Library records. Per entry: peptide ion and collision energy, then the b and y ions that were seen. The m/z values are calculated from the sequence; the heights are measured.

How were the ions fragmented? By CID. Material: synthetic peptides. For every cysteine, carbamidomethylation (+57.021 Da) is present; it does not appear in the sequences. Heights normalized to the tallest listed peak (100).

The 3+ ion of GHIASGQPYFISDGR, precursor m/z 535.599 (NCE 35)
(232.140 4) <y2>
(274.145 3) <y5^2>
(308.172 2) <b3>
(326.164 11) <b7^2>
(347.167 18) <y3>
(374.690 8) <b8^2>
(434.199 40) <y4>
(456.222 55) <b9^2>
(466.241 1) <b5>
(477.738 100) <y8^2>
(523.262 8) <b6>
(529.756 20) <b10^2>
(547.283 35) <y5>
(586.298 55) <b11^2>
(613.794 1) <y11^2>
(629.814 11) <b12^2>
(649.312 4) <y12^2>
(651.321 49) <b7>
(687.328 5) <b13^2>
(694.352 46) <y6>
(705.854 2) <y13^2>
(715.839 3) <b14^2>
(774.384 4) <y14^2>
(857.415 3) <y7>
(911.437 7) <b9>
(954.468 12) <y8>
(1058.505 3) <b10>

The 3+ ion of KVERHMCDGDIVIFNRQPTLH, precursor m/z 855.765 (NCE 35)
(269.161 2) <y2>
(370.208 1) <y3>
(433.236 1) <y7^2>
(467.261 8) <y4>
(471.226 2) <b7^2>
(506.770 3) <y8^2>
(513.314 3) <b4>
(528.739 6) <b8^2>
(557.250 7) <b9^2>
(563.312 3) <y9^2>
(612.846 5) <y10^2>
(614.763 15) <b10^2>
(650.373 2) <b5>
(669.388 13) <y11^2>
(671.306 27) <b11^2>
(720.840 37) <b12^2>
(726.902 5) <y12^2>
(751.421 7) <y6>
(755.412 16) <y13^2>
(777.382 31) <b13^2>
(781.414 11) <b6>
(812.926 6) <y14^2>
(865.464 9) <y7>
(892.941 2) <y15^2>
(907.937 3) <b15^2>
(941.444 1) <b7>
(958.461 1) <y16^2>
(985.988 18) <b16^2>
(1012.532 25) <y8>
(1026.991 3) <y17^2>
(1050.017 44) <b17^2>
(1056.471 19) <b8>
(1098.544 3) <b18^2>
(1105.041 3) <y18^2>
(1113.493 2) <b9>
(1125.616 23) <y9>
(1149.068 5) <b19^2>
(1169.563 7) <y19^2>
(1205.609 100) <b20^2>
(1219.097 5) <y20^2>
(1224.685 7) <y10>
(1228.520 12) <b10>
(1337.769 2) <y11>
(1341.604 2) <b11>
(1440.672 2) <b12>
(1452.796 1) <y12>
(1553.756 2) <b13>

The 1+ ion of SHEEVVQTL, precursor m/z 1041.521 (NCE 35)
(354.141 8) <b3>
(361.208 1) <y3>
(483.183 23) <b4>
(582.252 84) <b5>
(681.320 100) <b6>
(688.388 3) <y6>
(809.379 84) <b7>
(910.427 95) <b8>
(954.489 2) <y8>

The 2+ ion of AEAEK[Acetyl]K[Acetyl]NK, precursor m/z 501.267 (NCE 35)
(147.113 5) <y1>
(201.087 54) <b2>
(261.156 19) <y2>
(272.124 20) <b3>
(286.140 5) <b5^2>
(301.187 2) <y4^2>
(371.193 6) <b6^2>
(401.167 100) <b4>
(428.214 14) <b7^2>
(431.261 40) <y3>
(465.748 34) <y7^2>
(571.272 32) <b5>
(601.367 44) <y4>
(730.409 38) <y5>
(741.378 24) <b6>
(801.446 89) <y6>
(855.421 33) <b7>

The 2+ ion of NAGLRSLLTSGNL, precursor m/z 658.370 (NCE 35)
(243.109 5) <b3>
(246.145 4) <y2>
(303.166 7) <y3>
(356.193 4) <b4>
(390.198 18) <y4>
(413.251 1) <b8^2>
(463.775 2) <b9^2>
(491.246 50) <y5>
(507.291 3) <b10^2>
(512.294 17) <b5>
(535.801 9) <b11^2>
(537.319 4) <y10^2>
(565.830 10) <y11^2>
(592.823 100) <b12^2>
(599.326 11) <b6>
(601.349 6) <y12^2>
(604.330 28) <y6>
(712.410 31) <b7>
(717.414 4) <y7>
(804.446 8) <y8>
(825.494 98) <b8>
(926.542 52) <b9>
(960.547 12) <y9>
(1013.574 22) <b10>
(1070.595 13) <b11>
(1073.631 4) <y10>
(1130.653 6) <y11>

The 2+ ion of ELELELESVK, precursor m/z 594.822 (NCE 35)
(243.134 22) <b2>
(246.181 4) <y2>
(333.213 35) <y3>
(372.177 8) <b3>
(409.237 2) <y7^2>
(462.256 48) <y4>
(473.758 10) <y8^2>
(485.261 4) <b4>
(530.300 3) <y9^2>
(575.340 100) <y5>
(614.303 4) <b5>
(704.383 83) <y6>
(727.387 6) <b6>
(817.467 41) <y7>
(856.430 6) <b7>
(943.462 1) <b8>
(946.509 26) <y8>
(1042.530 2) <b9>
(1059.593 1) <y9>

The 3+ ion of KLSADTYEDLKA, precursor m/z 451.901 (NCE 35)
(218.150 12) <y2>
(223.634 1) <y4^2>
(242.186 4) <b2>
(258.145 2) <b5^2>
(288.155 10) <y5^2>
(308.669 8) <b6^2>
(329.218 2) <b3>
(331.234 23) <y3>
(369.687 21) <y6^2>
(390.200 24) <b7^2>
(400.255 4) <b4>
(420.211 9) <y7^2>
(446.261 28) <y4>
(477.724 3) <y8^2>
(512.235 9) <b9^2>
(513.243 2) <y9^2>
(515.282 11) <b5>
(556.759 2) <y10^2>
(568.777 13) <b10^2>
(575.304 90) <y5>
(613.301 13) <y11^2>
(616.330 37) <b6>
(632.825 100) <b11^2>
(738.367 7) <y6>
(779.393 13) <b7>
(1023.463 1) <b9>
(1136.547 7) <b10>

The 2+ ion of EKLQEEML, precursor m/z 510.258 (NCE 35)
(258.145 5) <b2>
(263.142 86) <y2>
(371.229 22) <b3>
(379.190 16) <b6^2>
(392.185 41) <y3>
(444.710 70) <b7^2>
(445.736 14) <y7^2>
(499.287 51) <b4>
(521.228 54) <y4>
(628.330 27) <b5>
(649.286 22) <y5>
(757.373 43) <b6>
(762.370 65) <y6>
(888.413 100) <b7>
(890.465 5) <y7>

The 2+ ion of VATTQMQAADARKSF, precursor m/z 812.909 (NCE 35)
(373.208 5) <b4>
(381.213 10) <y3>
(433.230 3) <y8^2>
(497.259 7) <y9^2>
(501.267 3) <b5>
(537.314 24) <y4>
(562.779 6) <y10^2>
(608.352 99) <y5>
(622.806 7) <b12^2>
(626.809 13) <y11^2>
(632.307 15) <b6>
(677.333 27) <y12^2>
(686.854 14) <b13^2>
(723.378 32) <y6>
(727.856 76) <y13^2>
(730.370 72) <b14^2>
(760.366 18) <b7>
(763.375 53) <y14^2>
(794.416 100) <y7>
(831.403 3) <b8>
(865.453 69) <y8>
(902.440 7) <b9>
(993.511 33) <y9>
(1017.467 12) <b10>
(1088.504 7) <b11>
(1124.552 58) <y10>
(1244.605 15) <b12>
(1252.610 5) <y11>
(1353.658 9) <y12>
(1454.706 3) <y13>

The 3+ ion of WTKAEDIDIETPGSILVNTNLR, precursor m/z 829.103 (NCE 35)
(244.137 3) <b4^2>
(288.203 5) <y2>
(402.246 10) <y3>
(415.248 5) <y7^2>
(416.229 3) <b3>
(471.790 5) <y8^2>
(480.227 5) <b8^2>
(487.266 5) <b4>
(503.294 10) <y4>
(515.306 8) <y9^2>
(543.817 8) <y10^2>
(592.343 100) <y11^2>
(601.290 13) <b10^2>
(616.309 5) <b5>
(617.337 62) <y5>
(642.867 31) <y12^2>
(651.814 28) <b11^2>
(700.341 10) <b12^2>
(707.388 15) <y13^2>
(716.405 79) <y6>
(728.851 13) <b13^2>
(731.336 15) <b6>
(763.930 23) <y14^2>
(772.367 49) <b14^2>
(821.444 28) <y15^2>
(844.420 18) <b7>
(877.986 8) <y16^2>
(885.451 46) <b16^2>
(934.986 21) <b17^2>
(935.499 33) <y17^2>
(942.573 21) <y8>
(959.447 18) <b8>
(992.007 10) <b18^2>
(1029.605 18) <y9>
(1035.539 10) <y19^2>
(1042.531 21) <b19^2>
(1072.531 31) <b9>
(1086.627 26) <y10>
(1099.552 15) <b20^2>
(1150.111 5) <y21^2>
(1156.094 13) <b21^2>
(1183.679 64) <y11>
(1201.573 21) <b10>
(1284.727 21) <y12>
(1302.621 38) <b11>
(1413.770 5) <y13>

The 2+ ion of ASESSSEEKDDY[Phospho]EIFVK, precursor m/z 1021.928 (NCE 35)
(375.151 5) <b4>
(393.250 36) <y3>
(462.183 2) <b5>
(468.201 7) <b9^2>
(506.334 17) <y4>
(525.715 2) <b10^2>
(549.215 3) <b6>
(583.228 2) <b11^2>
(618.781 8) <y9^2>
(635.376 6) <y5>
(678.258 5) <b7>
(683.302 1) <y10^2>
(704.743 16) <b12^2>
(747.824 2) <y11^2>
(769.264 58) <b13^2>
(791.340 10) <y12^2>
(807.300 13) <b8>
(825.806 23) <b14^2>
(834.856 59) <y13^2>
(878.406 100) <y6>
(899.341 16) <b15^2>
(935.395 15) <b9>
(942.893 27) <y15^2>
(948.875 16) <b16^2>
(986.409 30) <y16^2>
(993.433 47) <y7>
(1050.422 24) <b10>
(1108.460 45) <y8>
(1165.449 49) <b11>
(1236.555 40) <y9>
(1365.597 24) <y10>
(1408.479 5) <b12>
(1494.640 9) <y11>
(1537.521 35) <b13>
(1581.672 15) <y12>
(1650.605 46) <b14>
(1668.704 8) <y13>
(1755.736 4) <y14>
(1797.674 22) <b15>
(1896.742 21) <b16>

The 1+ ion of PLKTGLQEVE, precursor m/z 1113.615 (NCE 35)
(339.239 1) <b3>
(440.287 2) <b4>
(497.308 1) <b5>
(610.392 12) <b6>
(738.451 19) <b7>
(775.383 5) <y7>
(867.493 26) <b8>
(903.478 15) <y8>
(966.562 100) <b9>
(1016.562 2) <y9>